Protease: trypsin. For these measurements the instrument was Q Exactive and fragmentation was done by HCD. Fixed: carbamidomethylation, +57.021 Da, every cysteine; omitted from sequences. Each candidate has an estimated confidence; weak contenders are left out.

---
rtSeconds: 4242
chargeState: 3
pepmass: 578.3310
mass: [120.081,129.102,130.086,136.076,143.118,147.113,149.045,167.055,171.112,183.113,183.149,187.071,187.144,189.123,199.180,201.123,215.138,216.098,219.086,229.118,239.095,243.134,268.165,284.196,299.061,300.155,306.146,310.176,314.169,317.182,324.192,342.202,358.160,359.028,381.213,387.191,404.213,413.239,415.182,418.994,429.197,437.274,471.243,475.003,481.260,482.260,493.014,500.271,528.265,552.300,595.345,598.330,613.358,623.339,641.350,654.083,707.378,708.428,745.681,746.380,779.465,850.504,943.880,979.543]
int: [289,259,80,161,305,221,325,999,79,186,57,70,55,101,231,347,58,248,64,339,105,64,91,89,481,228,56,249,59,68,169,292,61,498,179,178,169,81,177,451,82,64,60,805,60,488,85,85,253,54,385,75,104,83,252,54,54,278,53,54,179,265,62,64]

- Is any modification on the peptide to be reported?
  Modifications to report: none.

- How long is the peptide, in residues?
  16 residues in total.

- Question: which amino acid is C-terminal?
  Lysine, i.e. K.

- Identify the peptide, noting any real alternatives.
  EVLIDAIEAALITAYK - 0.99

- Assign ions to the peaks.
  y1-H2O 129.10, y1-NH3 130.09, Y immonium 136.08, y1 147.11, a2 201.12, b2 229.12, internal IDA 300.16, y2 310.18, internal AIE 314.17, b3-H2O 324.19, b3 342.20, y3 381.21, internal LIDA 413.24, internal DAIE 429.20, b4-H2O 437.27, y4 482.26, b5-H2O 552.30, y5 595.35, a6 613.36, b6-H2O 623.34, b6 641.35, y6 708.43, y7 779.47, y8 850.50, y9 979.54

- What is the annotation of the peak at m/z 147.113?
  The identity of the m/z 147.113 peak is y1: the last residue (K), charge 1+.